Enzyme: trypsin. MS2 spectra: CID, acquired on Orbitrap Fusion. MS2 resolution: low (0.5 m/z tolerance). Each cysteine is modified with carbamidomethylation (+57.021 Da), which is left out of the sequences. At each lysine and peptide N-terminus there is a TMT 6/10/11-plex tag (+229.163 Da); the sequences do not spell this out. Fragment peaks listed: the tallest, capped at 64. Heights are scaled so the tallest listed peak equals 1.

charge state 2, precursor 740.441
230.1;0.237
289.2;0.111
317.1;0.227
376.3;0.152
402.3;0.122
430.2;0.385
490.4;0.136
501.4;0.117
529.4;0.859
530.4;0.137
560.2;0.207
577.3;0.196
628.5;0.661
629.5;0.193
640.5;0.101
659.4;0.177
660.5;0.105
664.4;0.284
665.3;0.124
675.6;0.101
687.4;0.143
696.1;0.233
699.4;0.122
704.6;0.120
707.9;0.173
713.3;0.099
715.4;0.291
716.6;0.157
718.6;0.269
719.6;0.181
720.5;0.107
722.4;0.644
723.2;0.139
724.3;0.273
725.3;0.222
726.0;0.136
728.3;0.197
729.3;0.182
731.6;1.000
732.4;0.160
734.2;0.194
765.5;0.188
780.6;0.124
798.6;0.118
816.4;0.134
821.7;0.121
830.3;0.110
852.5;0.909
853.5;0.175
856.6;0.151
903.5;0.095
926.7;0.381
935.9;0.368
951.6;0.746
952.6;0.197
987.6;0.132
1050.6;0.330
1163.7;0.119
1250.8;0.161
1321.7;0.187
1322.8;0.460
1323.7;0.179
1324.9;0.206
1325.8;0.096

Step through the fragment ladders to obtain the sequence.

From precursor m/z 740.441 and charge 2+, the neutral mass comes to 1478.867 Da.

The y ions, taken from the C-terminus, build up from water plus a proton (19.018):
y1 376.3: +357.3 = K(+229.16)
y2 490.4: +114.1 = N
y3 577.3: +86.9 = S
y4 664.4: +87.1 = S
y5 765.5: +101.1 = T
y6 852.5: +87.0 = S
y7 951.6: +99.1 = V
y8 1050.6: +99.0 = V
y9 1163.7: +113.1 = L/I
What remains between the final y ion and the whole peptide (MH+)? 316.2 = S with the terminal +229.16

Series: b; read from: N-terminus; start: a proton (1.007):
b1 317.1: +316.1 = S with the terminal +229.16
b2 430.2: +113.1 = L/I
b3 529.4: +99.2 = V
b4 628.5: +99.1 = V
b5 715.4: +86.9 = S
b6 816.4: +101.0 = T
b7 903.5: +87.1 = S
Gap from the last b ion to MH+ - H2O: 558.4 = an unresolved gap

This spectrum was matched to SLVVSTSSNK, which has a computed mass of 1478.871 Da. Telling L from I takes more than these masses.

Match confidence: 0.99
Fragment matches:
| m/z | ion |
|---|---|
| 731.6 | parent-H2O++ |
| 852.5 | y6 |
| 529.4 | b3 |
| 951.6 | y7 |
| 628.5 | b4 |
| 430.2 | b2 |
| 1050.6 | y8 |
| 715.4 | b5 |
| 664.4 | y4 |
| 317.1 | b1 |
| 952.6 | y7 isotope |
| 577.3 | y3 |
| 629.5 | b4 isotope |
| 765.5 | y5 |
| 853.5 | y6 isotope |
| 716.6 | b5 isotope |
| 376.3 | y1 |
| 530.4 | b3 isotope |
| 490.4 | y2 |
| 816.4 | b6 |
| 665.3 | y4 isotope |
| 402.3 | a2 |
| 1163.7 | y9 |
| 798.6 | b6-H2O |
| 501.4 | a3 |
| 289.2 | a1 |
| 903.5 | b7 |